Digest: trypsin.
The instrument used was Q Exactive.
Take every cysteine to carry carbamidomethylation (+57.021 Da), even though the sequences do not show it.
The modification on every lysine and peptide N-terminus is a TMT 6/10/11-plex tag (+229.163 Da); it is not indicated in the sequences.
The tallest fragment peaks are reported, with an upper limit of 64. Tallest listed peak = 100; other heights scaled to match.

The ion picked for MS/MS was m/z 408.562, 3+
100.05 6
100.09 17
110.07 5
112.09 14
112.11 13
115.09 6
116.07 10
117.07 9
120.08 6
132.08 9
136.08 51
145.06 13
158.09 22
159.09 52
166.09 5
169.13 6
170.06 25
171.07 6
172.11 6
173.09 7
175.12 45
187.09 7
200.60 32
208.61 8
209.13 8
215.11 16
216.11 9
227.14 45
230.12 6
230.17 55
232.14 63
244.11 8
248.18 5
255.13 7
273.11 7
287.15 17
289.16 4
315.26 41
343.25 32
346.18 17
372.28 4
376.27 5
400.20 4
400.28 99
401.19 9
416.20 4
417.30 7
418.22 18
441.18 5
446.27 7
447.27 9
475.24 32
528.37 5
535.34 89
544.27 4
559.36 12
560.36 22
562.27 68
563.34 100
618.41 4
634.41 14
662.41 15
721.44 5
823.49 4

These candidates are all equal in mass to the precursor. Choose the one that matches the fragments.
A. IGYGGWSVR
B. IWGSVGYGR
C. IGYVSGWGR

Selected: C, IGYVSGWGR.

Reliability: secure, 99%
Annotated peaks:
112.09 immonium R-17
117.07 internal-SG-28
136.08 immonium Y
145.06 internal-SG
158.09 y1-17
159.09 immonium W
175.12 y1
215.11 y2-17
216.11 internal-GW-28
230.17 cleaved tag
232.14 y2
244.11 internal-GW
315.26 a1
343.25 b1
372.28 a2
400.28 b2
401.19 y3-17
418.22 y3
475.24 y4
535.34 a3
544.27 y5-18
562.27 y5
563.34 b3
634.41 a4
662.41 b4